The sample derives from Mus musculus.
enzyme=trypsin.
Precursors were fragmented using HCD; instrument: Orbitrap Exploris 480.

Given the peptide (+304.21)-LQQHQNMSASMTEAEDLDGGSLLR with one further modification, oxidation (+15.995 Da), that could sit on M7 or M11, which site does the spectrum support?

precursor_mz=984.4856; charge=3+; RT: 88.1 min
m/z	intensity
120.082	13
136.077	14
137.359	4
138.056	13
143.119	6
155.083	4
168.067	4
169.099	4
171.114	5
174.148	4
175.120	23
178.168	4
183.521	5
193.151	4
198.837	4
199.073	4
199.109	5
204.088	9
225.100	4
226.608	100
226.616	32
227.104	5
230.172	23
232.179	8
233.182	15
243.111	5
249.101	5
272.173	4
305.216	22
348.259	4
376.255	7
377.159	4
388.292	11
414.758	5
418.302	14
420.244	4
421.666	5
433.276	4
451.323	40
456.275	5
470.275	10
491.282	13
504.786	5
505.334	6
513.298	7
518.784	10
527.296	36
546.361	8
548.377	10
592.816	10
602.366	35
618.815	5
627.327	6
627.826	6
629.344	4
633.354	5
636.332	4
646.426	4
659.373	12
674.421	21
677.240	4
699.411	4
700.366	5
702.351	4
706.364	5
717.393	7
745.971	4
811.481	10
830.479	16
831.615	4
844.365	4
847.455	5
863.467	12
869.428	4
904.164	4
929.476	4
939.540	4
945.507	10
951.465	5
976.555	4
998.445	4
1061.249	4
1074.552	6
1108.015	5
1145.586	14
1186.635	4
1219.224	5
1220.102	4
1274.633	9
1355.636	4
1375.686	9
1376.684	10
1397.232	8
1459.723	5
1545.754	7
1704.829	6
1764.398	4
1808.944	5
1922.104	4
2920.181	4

The answer is M11, corresponding to (+304.21)-LQQHQNMSASM(+15.99)TEAEDLDGGSLLR. Putting the modification on M11 matches b7++ at 592.816 and b8++ at 636.332; putting it on M7 does not.

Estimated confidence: 0.99
Identified fragments: 175.12 (y1+), 305.22 (whole tag), 418.30 (b1+), 470.28 (b5++), 518.78 (b6-NH3++), 527.30 (b6++), 546.36 (b2+), 592.82 (b7++), 602.37 (y6+), 627.33 (b8-H2O++), 627.83 (b8-H2O++ M+1), 636.33 (b8++), 646.43 (a3+), 674.42 (b3+), 700.37 (y7-NH3+), 706.36 (b10-H2O++), 717.39 (y7+), 811.48 (b4+), 830.48 (y8+), 939.54 (b5+), 945.51 (y9+), 998.45 (y19-NH3++), 1074.55 (y10+), 1145.59 (y11+), 1274.63 (y12+), 1375.69 (y13+), 1376.68 (y13+ M+1), 1545.75 (y15-CH4SO+)